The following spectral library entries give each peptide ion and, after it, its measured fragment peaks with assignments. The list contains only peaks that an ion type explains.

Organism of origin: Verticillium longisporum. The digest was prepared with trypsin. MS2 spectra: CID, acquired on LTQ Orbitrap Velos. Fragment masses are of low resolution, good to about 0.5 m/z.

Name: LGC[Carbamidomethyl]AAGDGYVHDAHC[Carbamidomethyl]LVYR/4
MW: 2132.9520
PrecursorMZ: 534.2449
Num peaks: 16
219.2 6 y3++
331.2 29 b3
497.4 66 y12+++
551.3 6 b11++
554.7 97 y14+++
578.4 69 y15+++
585.9 14 y9++
602.0 100 y16+++
635.7 16 y10++ or b13-H2O++
645.2 10 b7
655.5 81 y17+++
674.4 53 y18+++ or a8
717.0 22 y11++
745.4 13 y12++
831.5 34 y14++
867.1 13 y15++
Conf.: confident, 99%

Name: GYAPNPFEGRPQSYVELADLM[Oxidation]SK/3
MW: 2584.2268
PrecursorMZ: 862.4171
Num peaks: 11
494.3 3 y4
680.3 3 y6
765.8 100 y20+++
789.2 46 y21+++
832.7 16 b15++
922.5 4 y8
953.8 10 b17++
1021.6 4 y9
1042.3 15 y18++
1147.8 34 y20++
1183.5 11 y21++
Conf.: confident, 99%

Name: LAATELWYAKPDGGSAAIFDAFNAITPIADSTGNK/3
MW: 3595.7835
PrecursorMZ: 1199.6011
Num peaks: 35
506.3 4 y5
692.5 14 y7
902.5 94 y9
903.5 15 y9 13C
908.7 6 b18++
986.5 4 y10-NH3
1001.4 4 b9-H2O
1003.5 100 y10
1004.6 26 y10 13C
1019.5 13 b9
1039.8 5 b20++
1116.5 21 y11
1117.5 5 y11 13C
1147.5 20 b10
1187.6 6 y12
1225.8 21 y25++
1232.2 6 b24-H2O++
1241.1 17 b24++
1283.7 6 y13-H2O
1288.6 10 b25-H2O++
1297.8 87 b25++
1301.6 9 y13
1325.3 5 y27++
1339.4 21 b26-H2O++
1348.4 62 b26++
1359.6 5 b12
1406.7 6 y28++
1448.6 11 y14
1453.2 20 b28++
1546.2 4 b30++
1560.6 5 b15
1669.1 5 b33++
1702.7 7 b17
1725.9 8 b34++
1815.8 7 b18
Conf.: confident, 99%

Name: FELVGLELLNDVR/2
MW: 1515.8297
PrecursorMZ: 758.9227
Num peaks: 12
489.2 19 b4
503.1 100 y4
729.2 63 y6
750.0 19 precursor-H2O++
858.4 56 y7
859.5 16 y7 13C
901.4 17 b8
971.7 14 y8
1014.4 65 b9
1028.6 40 y9
1243.5 30 b11
1342.4 17 b12
Conf.: confident, 99%

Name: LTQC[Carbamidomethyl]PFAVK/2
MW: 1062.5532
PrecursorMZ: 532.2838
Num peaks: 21
187.1 4 a2
215.2 6 b2
246.3 5 y2
317.4 5 y3
325.2 5 b3-H2O
343.3 2 b3
425.2 59 y7++
475.8 23 y8++
503.2 11 b4
523.3 100 precursor-H2O++
561.4 23 y5
562.4 2 y5 13C
721.4 48 y6
722.5 3 y6 13C
747.3 3 b6
818.4 6 b7
832.5 5 y7-NH3
849.4 48 y7
850.3 5 y7 13C
917.4 19 b8
950.6 5 y8
Conf.: confident, 99%